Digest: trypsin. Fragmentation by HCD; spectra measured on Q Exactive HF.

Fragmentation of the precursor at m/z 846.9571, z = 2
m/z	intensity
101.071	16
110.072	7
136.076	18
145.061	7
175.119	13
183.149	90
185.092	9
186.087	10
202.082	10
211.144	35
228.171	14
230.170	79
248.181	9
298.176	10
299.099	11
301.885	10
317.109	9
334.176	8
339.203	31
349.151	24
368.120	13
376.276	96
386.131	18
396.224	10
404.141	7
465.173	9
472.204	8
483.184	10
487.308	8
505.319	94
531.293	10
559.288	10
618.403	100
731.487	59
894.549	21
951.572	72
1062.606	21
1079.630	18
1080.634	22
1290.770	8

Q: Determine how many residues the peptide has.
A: 14 residues long.

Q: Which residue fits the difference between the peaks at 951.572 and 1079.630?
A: The observed gap, 128.058, agrees with the residue mass of glutamine (Q), 128.059.

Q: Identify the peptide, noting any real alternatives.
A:
* SDGGSPIQGYIIEK(+229.16): 99%

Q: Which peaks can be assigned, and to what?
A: immonium Q 101.07; immonium Y 136.08; int(GS) 145.06; int(PI-CO) 183.15; int(SP) 185.09; int(QG) 186.09; int(GGS) 202.08; int(PI) 211.14; intact tag 230.17; int(SPI) 298.18; b_4-H2O 299.10; b_4 317.11; int(GYI) 334.18; int(PIQ) 339.20; int(QGY) 349.15; y_1 376.28; b_5-H2O 386.13; int(PIQG) 396.22; b_5 404.14; b_6-H2O 483.18; y_2-H2O 487.31; y_2 505.32; int(PIQGY) 559.29; y_3 618.40; y_4 731.49; y_5 894.55; y_6 951.57; y_7-NH3 1062.61; y_7 1079.63; y_7 M+1 1080.63

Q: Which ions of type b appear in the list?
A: b4 and b5.

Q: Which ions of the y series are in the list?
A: y1, y2, y3, y4, y5, y6 and y7.

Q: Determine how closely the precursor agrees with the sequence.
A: The expected m/z is 846.9539, making the error +3.7 ppm.

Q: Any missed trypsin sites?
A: Missed sites: 0.